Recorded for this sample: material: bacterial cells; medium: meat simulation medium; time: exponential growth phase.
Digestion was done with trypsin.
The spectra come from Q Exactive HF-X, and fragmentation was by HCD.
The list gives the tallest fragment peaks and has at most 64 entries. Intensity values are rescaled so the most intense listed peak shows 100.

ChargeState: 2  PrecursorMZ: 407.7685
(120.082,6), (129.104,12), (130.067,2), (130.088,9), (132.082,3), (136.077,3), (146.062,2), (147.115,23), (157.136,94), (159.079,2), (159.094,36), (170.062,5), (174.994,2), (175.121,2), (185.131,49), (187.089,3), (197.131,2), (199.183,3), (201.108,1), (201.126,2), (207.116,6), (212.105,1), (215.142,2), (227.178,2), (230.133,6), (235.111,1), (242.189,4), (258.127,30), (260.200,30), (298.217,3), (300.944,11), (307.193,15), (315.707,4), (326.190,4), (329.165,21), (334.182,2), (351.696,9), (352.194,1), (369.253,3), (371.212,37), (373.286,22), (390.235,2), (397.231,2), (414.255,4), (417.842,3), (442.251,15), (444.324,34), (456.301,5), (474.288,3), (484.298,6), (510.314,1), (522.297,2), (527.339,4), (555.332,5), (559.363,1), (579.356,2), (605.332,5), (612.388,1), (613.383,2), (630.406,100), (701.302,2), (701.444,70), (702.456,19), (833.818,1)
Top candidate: LAWALLK (99%)
PTMs: none | Calculated mass: 813.5113 Da | Share of listed intensity explained: 83% | Cleavages seen: 6 of 6
Fragment matches:
m/z 129.10: y1-H2O+
m/z 130.09: y1-NH3+
m/z 147.12: y1+
m/z 157.14: a2+
m/z 159.09: imm W
m/z 185.13: b2+
m/z 199.18: int. LL-CO
m/z 227.18: int. LL
m/z 230.13: int. AW-CO
m/z 242.19: y2-H2O+
m/z 258.13: int. AW
m/z 260.20: y2+
m/z 298.22: int. ALL
m/z 307.19: y5-NH3++
m/z 315.71: y5++
m/z 329.17: int. AWA
m/z 371.21: b3+
m/z 373.29: y3+
m/z 414.26: a4+
m/z 442.25: b4+
m/z 444.32: y4+
m/z 484.30: int. WALL
m/z 527.34: a5+
m/z 555.33: b5+
m/z 613.38: y5-NH3+
m/z 630.41: y5+
m/z 701.44: y6+